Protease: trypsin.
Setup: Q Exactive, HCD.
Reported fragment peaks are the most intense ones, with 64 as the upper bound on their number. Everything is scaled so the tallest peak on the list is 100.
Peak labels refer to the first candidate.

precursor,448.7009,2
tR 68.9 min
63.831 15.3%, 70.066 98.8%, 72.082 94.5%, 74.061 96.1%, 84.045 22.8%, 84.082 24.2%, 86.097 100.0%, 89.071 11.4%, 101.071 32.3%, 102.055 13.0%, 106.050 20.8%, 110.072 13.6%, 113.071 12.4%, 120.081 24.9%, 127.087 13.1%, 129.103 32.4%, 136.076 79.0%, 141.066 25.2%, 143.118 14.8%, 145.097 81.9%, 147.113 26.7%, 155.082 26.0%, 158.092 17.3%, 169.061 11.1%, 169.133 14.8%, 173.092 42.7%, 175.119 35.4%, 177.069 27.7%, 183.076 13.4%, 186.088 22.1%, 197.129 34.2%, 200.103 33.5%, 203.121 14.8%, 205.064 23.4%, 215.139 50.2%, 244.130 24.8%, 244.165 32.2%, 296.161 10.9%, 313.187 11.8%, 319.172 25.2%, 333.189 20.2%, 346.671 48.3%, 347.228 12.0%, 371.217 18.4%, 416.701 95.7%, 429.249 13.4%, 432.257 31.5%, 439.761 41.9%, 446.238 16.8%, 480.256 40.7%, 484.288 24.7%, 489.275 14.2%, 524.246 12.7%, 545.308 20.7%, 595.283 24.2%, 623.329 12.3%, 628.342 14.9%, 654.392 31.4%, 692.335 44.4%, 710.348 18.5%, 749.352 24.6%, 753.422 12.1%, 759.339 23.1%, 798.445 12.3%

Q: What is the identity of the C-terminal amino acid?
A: That is arginine (R).

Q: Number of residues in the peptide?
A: 8 residues long.

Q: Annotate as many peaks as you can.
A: imm P (70.066), imm F (120.081), b2-CH4SO (141.066), y1-NH3 (158.092), y1 (175.119), a2 (177.069), b2 (205.064), y3 (333.189), y6++ (346.671), prec-CH4SO++ (416.701), y4 (480.256), y5 (595.283), y6 (692.335), y7 (749.352)

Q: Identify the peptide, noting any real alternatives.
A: M(ox)GPDFSAR
Match confidence: 0.99

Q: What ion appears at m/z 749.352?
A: That's y7 at m/z 749.352, in other words the last 7 residues (GPDFSAR), charge 1+.